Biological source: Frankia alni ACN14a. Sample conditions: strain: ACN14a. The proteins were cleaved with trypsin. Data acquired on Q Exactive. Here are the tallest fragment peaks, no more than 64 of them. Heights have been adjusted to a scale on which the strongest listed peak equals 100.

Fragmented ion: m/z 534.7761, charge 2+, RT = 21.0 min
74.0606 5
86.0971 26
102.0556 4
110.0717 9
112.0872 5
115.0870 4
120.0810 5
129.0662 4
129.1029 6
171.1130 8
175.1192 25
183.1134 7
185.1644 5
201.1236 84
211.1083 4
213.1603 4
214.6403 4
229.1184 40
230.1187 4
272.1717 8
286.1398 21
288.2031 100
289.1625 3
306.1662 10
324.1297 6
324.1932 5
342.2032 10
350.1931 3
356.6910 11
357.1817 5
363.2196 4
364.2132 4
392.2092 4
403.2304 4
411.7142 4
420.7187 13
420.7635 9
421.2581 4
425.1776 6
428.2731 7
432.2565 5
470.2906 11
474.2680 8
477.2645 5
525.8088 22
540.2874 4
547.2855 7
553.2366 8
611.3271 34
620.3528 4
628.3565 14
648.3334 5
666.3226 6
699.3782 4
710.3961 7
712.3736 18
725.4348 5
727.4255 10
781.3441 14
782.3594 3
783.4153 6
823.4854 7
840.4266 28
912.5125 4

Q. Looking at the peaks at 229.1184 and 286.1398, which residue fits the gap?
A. The gap equals 57.0214 and corresponds to glycine (G), which has a residue mass of 57.0215.

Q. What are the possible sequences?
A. DLGATHADIR
ID confidence: 0.99

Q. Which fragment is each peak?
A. 288.2031 -> y2, 201.1236 -> a2, 229.1184 -> b2, 611.3271 -> y5, 840.4266 -> y8, 86.0971 -> imm(L/I), 175.1192 -> y1, 286.1398 -> b3, 712.3736 -> y6, 781.3441 -> b8, 420.7187 -> y8++, 356.6910 -> y6++, 306.1662 -> y5++, 110.0717 -> imm(H), 474.2680 -> y4, 171.1130 -> LG internal, 324.1297 -> HAD internal, 783.4153 -> y7, 666.3226 -> b7, 425.1776 -> THAD internal, 477.2645 -> y9++, 74.0606 -> imm(T), 112.0872 -> imm(R-NH3), 392.2092 -> y7++, 411.7142 -> y8-H2O++, 211.1083 -> b2-H2O, 403.2304 -> y3, 129.0662 -> GA internal
Another precursor seems to contribute: EVLVAERPR, 2+, precursor 534.81. Ions: 272.1717 -> y2, 342.2032 -> b3, 428.2731 -> y3, 628.3565 -> y5, 727.4255 -> y6